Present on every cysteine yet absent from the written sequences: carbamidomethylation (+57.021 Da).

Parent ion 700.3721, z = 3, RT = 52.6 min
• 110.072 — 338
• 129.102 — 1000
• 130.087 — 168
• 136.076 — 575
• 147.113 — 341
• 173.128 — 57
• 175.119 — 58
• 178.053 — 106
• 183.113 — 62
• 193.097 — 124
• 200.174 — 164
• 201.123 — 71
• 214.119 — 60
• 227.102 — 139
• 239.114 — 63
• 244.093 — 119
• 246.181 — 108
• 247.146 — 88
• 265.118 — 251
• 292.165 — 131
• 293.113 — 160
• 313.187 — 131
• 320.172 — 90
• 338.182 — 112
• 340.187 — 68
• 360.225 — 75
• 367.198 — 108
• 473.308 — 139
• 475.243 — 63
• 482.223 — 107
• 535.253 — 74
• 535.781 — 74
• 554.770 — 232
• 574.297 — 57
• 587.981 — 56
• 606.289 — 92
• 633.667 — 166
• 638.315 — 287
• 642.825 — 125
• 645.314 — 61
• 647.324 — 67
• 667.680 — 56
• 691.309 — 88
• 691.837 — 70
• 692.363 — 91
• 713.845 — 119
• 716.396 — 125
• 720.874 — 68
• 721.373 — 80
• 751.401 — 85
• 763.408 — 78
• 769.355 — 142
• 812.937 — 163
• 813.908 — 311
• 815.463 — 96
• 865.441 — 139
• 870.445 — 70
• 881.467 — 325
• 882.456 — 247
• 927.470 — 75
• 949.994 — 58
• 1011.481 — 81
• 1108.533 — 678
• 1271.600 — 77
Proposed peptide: VTHHVRPQDVDVGADLNVK
Certainty: very high, 99%
Alternative assignments: none found
Matched intensity: 49% | From protein: Apolipophorin (GEV33_014302, A0A8J6LD42) | Position in protein: 1347-1365 | Organism: Tenebrio molitor | Measured neutral mass: 2098.094 Da | Order not fixed by the main ion series: V1-T2, R6-D9, V10-D11, A14-D15
Fragment annotation:
• 110.072 — 338 <imm H>
• 129.102 — 1000 <y1-H2O>
• 130.087 — 168 <y1-NH3>
• 136.076 — 575 <unknown>
• 147.113 — 341 <y1>
• 173.128 — 57 <a2>
• 175.119 — 58 <unknown>
• 178.053 — 106 <unknown>
• 183.113 — 62 <b2-H2O>
• 193.097 — 124 <unknown>
• 200.174 — 164 <unknown>
• 201.123 — 71 <b2>
• 214.119 — 60 <unknown>
• 227.102 — 139 <unknown>
• 239.114 — 63 <unknown>
• 244.093 — 119 <int GAD>
• 246.181 — 108 <y2>
• 247.146 — 88 <unknown>
• 265.118 — 251 <unknown>
• 292.165 — 131 <unknown>
• 293.113 — 160 <unknown>
• 313.187 — 131 <unknown>
• 320.172 — 90 <b3-H2O>
• 338.182 — 112 <b3>
• 340.187 — 68 <unknown>
• 360.225 — 75 <y3>
• 367.198 — 108 <unknown>
• 473.308 — 139 <y4>
• 475.243 — 63 <b4>
• 482.223 — 107 <unknown>
• 535.253 — 74 <unknown>
• 535.781 — 74 <b9^2>
• 554.770 — 232 <unknown>
• 574.297 — 57 <unknown>
• 587.981 — 56 <y16^3>
• 606.289 — 92 <unknown>
• 633.667 — 166 <y17^3>
• 638.315 — 287 <unknown>
• 642.825 — 125 <b11^2>
• 645.314 — 61 <unknown>
• 647.324 — 67 <unknown>
• 667.680 — 56 <unknown>
• 691.309 — 88 <unknown>
• 691.837 — 70 <unknown>
• 692.363 — 91 <b12^2>
• 713.845 — 119 <unknown>
• 716.396 — 125 <y7>
• 720.874 — 68 <b13^2>
• 721.373 — 80 <b13^2 13C>
• 751.401 — 85 <unknown>
• 763.408 — 78 <y14^2>
• 769.355 — 142 <unknown>
• 812.937 — 163 <y15^2>
• 813.908 — 311 <b15^2>
• 815.463 — 96 <y8>
• 865.441 — 139 <unknown>
• 870.445 — 70 <b16^2>
• 881.467 — 325 <y16^2>
• 882.456 — 247 <unknown>
• 927.470 — 75 <b17^2>
• 949.994 — 58 <y17^2>
• 1011.481 — 81 <unknown>
• 1108.533 — 678 <unknown>
• 1271.600 — 77 <unknown>
Probable second peptide in the scan: KYPEIYACVEK [z=2] - 292.165 b2, 535.253 y4, 606.289 y5, 769.355 y6, 865.441 b7, 1011.481 y8, 1108.533 y9, 1271.600 y10

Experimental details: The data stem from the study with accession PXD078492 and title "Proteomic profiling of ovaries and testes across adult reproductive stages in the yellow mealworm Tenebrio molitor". Sample: Tenebrio molitor. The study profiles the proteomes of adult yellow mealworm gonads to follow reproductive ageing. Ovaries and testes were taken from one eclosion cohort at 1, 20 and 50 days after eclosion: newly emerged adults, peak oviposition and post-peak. Sample details: material: ovary; time: 1 days post-eclosion. The digesting enzyme was trypsin. The fragmentation method was HCD, and the measurements were made on Q Exactive HF.